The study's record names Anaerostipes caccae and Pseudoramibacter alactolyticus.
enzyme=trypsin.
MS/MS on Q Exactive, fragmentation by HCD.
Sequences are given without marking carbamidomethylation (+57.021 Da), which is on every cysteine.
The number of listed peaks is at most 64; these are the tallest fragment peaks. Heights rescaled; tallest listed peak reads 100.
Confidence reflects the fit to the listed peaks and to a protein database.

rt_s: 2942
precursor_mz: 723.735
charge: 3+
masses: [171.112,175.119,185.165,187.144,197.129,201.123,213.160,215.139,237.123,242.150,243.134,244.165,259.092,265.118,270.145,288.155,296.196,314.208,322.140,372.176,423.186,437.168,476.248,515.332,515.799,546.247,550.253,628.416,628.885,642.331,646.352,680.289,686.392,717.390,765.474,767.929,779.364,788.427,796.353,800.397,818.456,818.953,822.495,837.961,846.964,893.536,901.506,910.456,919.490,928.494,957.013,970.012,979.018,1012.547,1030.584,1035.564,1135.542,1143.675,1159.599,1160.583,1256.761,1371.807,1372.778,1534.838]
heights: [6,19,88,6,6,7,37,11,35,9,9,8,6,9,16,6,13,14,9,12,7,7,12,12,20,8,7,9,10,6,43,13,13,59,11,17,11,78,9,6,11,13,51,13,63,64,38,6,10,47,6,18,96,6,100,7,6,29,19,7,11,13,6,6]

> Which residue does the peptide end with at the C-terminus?
R = arginine.

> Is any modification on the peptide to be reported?
No, there is none to report.

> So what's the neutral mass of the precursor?
The calculation (m/z − 1.00728) × 3 returns 2168.183 Da.

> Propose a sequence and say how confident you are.
VITYGTYDLLHAGHINLLR [99%]

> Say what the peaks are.
y1 at 175.119; y4 at 515.332; y5 at 628.416; y6 at 765.474; y7 at 822.495; y8 at 893.536; y9 at 1030.584; y9++ at 515.799; y10 at 1143.675; y11 at 1256.761; y11++ at 628.885; y12++ at 686.392; y13 at 1534.838; y13++ at 767.929; y14++ at 818.456; y15++ at 846.964; y16++ at 928.494; y17++ at 979.018; y18++ at 1035.564; b2 at 213.160; b3 at 314.208; y15-H2O++ at 837.961; y16-H2O++ at 919.490; y17-H2O++ at 970.012; b3-H2O at 296.196; a2 at 185.165; int. IT-CO at 187.144; int. IT-H2O at 197.129; int. IT at 215.139; int. TY-CO at 237.123; int. TY at 265.118; int. TYG at 322.140; int. TYGT at 423.186; int. GTYD at 437.168; y14++ M+1 at 818.953

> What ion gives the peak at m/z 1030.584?
The ion at m/z 1030.584 is y9, corresponding to the last 9 residues (HAGHINLLR), charge 1+.

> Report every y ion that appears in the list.
y1, y4, y5, y6, y7, y8, y9, y10, y11, y12, y13, y14, y15, y16, y17 and y18.

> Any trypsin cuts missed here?
Missed cleavages: none.